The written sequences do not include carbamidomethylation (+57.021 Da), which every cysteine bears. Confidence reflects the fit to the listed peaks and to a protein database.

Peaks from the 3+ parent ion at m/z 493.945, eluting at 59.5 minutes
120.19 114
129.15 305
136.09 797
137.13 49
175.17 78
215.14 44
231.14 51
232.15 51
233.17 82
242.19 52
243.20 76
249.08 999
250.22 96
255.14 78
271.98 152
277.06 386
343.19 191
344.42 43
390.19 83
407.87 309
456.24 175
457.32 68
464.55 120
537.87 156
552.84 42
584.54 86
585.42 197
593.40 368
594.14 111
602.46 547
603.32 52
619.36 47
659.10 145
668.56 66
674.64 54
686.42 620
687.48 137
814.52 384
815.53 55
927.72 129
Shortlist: {"YIEFIKTELAPR": 0.99}
Modified residues: none; Calculated mass: 1478.8133 Da; Intensity explained: 82%; Bonds covered: 11 of 11; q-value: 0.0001; Taxon: Methylorubrum extorquens; Measured neutral mass: 1478.813 Da; Stretches of unproven order: none
Fragment assignments: a2 249.08, imm(Y) 136.09, y6 686.42, y10(2+) 602.46, b2 277.06, y7 814.52, y10-H2O(2+) 593.40, y7(2+) 407.87, y5 585.42, y3 343.19, y4 456.24, y9(2+) 537.87, y2 271.98, y11(2+) 659.10, y6 iso1 687.48, y8 927.72, y8(2+) 464.55, imm(F) 120.19, y2-NH3 255.14, y1 175.17, y4 iso1 457.32, y7 iso1 815.53

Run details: In terms of species, the sample is from Methylorubrum extorquens PA1. The protease here was trypsin. Tandem mass spectra were obtained on Orbitrap Fusion by means of HCD fragmentation. Fragment m/z values are accurate only to about 0.5.